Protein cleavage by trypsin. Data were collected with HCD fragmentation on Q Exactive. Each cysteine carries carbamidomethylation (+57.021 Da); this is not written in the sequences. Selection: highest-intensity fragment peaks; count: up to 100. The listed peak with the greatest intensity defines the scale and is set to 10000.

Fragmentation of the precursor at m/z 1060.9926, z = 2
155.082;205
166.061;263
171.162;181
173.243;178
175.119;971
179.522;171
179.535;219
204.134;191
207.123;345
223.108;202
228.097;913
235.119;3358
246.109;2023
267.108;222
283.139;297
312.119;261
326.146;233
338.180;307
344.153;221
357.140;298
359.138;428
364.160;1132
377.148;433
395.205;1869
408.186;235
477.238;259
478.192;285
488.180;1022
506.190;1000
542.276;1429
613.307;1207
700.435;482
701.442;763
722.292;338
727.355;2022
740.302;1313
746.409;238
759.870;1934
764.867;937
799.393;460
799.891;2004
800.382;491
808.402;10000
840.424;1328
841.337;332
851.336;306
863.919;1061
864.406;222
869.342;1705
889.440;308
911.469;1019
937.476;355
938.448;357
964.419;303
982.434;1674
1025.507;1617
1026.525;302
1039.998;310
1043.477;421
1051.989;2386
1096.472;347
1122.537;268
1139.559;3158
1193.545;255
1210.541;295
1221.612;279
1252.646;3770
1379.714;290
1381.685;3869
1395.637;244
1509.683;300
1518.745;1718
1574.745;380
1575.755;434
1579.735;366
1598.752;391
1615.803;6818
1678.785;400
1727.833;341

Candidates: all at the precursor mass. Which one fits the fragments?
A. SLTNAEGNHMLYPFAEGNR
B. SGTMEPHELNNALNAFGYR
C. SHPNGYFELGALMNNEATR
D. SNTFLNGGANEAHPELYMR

Chosen: B (SGTMEPHELNNALNAFGYR). How many b and y ions match? 2 for A, 25 for B, 1 for C and 2 for D.

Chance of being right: 99%
Peak annotations: y14++ (808.402) | y14 (1615.803) | y12 (1381.685) | y11 (1252.646) | internal PH (235.119) | y10 (1139.559) | parent-H2O++ (1051.989) | b3 (246.109) | y6 (727.355) | y14-NH3++ (799.891) | y13++ (759.870) | y3 (395.205) | y13 (1518.745) | b8 (869.342) | b9 (982.434) | y9 (1025.507) | y4 (542.276) | y7 (840.424) | b7 (740.302) | y5 (613.307) | internal EPH (364.160) | y15-H2O++ (863.919) | b5-H2O (488.180) | y8 (911.469) | b5 (506.190) | y1 (175.119) | b3-H2O (228.097) | y14-H2O++ (799.393) | b4 (377.148) | b4-H2O (359.138) | y14-NH3 (1598.752) | b15 (1579.735) | y16++ (938.448) | b10 (1096.472) | internal PH-CO (207.123) | y15-NH3 (1727.833) | b7-H2O (722.292) | y2 (338.180) | b8-H2O (851.336) | b9-H2O (964.419) | y10-NH3 (1122.537) | y15-NH3++ (864.406) | internal HE (267.108)